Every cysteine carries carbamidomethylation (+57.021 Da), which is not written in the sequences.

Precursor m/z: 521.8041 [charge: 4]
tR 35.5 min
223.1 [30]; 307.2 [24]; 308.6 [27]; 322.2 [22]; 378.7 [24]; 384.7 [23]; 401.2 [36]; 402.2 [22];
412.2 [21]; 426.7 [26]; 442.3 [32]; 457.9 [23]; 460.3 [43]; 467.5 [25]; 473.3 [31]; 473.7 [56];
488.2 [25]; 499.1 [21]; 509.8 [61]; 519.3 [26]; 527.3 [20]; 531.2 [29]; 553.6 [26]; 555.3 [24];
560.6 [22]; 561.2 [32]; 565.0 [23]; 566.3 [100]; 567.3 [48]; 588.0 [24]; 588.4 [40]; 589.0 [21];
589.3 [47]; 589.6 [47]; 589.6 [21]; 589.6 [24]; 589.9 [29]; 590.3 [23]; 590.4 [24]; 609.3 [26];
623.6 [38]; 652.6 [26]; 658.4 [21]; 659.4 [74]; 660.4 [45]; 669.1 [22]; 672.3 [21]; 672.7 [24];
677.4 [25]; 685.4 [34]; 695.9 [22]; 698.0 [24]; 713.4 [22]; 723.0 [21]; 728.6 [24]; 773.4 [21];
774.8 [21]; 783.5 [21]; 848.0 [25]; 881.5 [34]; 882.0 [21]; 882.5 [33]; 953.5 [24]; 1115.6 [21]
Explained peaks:
460.3 y4
588.4 y5 +K
659.4 y6 +A
953.5 y8 +MY
527.3 y14^3
882.0 y16^2 +PS
322.2 b3 +HIA
509.8 b10^2
566.3 b11^2 +I
713.4 b13^2 +MY
401.2 b4-H2O
488.2 b5-H2O
589.3 b6-H2O
223.1 a2
Proposed peptide: HIAPSTRIAAIMYAKTVLK
Probability correct: 99%
Lower-ranked matches: nothing close
PTMs: none
Formula: C95H162N26O24S
Theoretical neutral mass: 2083.1976 Da
Error: -4.9 ppm
Backbone bonds with an ion: 7 of 18
Protein match: Calcium ion binding protein (B5THA4)
Residues the ladder does not order: H1-A3, P4-S5, T6-A10, M12-Y13, T16-K19

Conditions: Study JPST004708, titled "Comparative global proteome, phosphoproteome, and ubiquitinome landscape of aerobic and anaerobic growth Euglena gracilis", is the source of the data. Organism of origin: Euglena gracilis. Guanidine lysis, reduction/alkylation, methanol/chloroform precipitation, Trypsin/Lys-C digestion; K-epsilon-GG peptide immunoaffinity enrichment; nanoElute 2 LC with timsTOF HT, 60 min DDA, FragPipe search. Recorded for this sample: strain: NIES-48; material: cells; treatment: aerobic; medium: nitrogen-free modified Cramer-Myers medium pH 3.5; extract: K-epsilon-GG ubiquitin remnant peptide enrichment; method: timsTOF HT, 60 min gradient, DDA. The proteins underwent trypsin digestion. MS2 resolution: low (0.5 m/z tolerance).